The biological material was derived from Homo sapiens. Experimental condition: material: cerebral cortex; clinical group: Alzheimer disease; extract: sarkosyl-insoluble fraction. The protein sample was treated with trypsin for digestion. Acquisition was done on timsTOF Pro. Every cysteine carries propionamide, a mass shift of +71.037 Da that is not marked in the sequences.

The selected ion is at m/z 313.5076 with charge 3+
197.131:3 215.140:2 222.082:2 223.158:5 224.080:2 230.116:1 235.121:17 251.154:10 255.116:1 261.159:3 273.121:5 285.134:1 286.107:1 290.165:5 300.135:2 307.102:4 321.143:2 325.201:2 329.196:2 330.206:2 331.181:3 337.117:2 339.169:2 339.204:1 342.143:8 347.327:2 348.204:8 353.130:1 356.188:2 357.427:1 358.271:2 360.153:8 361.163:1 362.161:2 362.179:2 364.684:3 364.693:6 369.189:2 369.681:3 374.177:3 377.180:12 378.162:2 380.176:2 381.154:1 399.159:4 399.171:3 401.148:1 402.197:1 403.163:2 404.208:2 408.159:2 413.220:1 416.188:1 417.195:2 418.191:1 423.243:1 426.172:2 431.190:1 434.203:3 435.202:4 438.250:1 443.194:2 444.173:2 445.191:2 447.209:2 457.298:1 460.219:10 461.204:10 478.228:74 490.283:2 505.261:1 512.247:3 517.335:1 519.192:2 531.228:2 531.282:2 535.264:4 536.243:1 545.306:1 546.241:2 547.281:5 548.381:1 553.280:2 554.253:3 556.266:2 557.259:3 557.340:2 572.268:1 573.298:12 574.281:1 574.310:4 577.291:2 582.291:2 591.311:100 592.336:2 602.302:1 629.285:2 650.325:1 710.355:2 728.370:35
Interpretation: IPHITSDR
Match confidence: firm, 99%
PTMs: none
Monoisotopic mass: 937.4981 Da
Error: +3.0 ppm
Matched intensity: 62%
Bonds covered: 5 of 7
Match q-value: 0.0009
Protein: Dihydropyrimidinase-related protein 1 (CRMP1, Q14194)
Taxon: Homo sapiens
Neutral mass: 937.501 Da
Termini: one end was not made by the enzyme
Marked peaks:
197.131  int IT-H2O
215.140  int IT
235.121  int PH
273.121  y2-NH3
348.204  b3
360.153  y3-NH3
364.684  y6²⁺
377.180  y3
404.208  y7-H2O²⁺
413.220  y7²⁺
460.219  y4-H2O
461.204  y4-NH3
478.228  y4
573.298  y5-H2O
574.281  y5-NH3
591.311  y5
710.355  y6-H2O
728.370  y6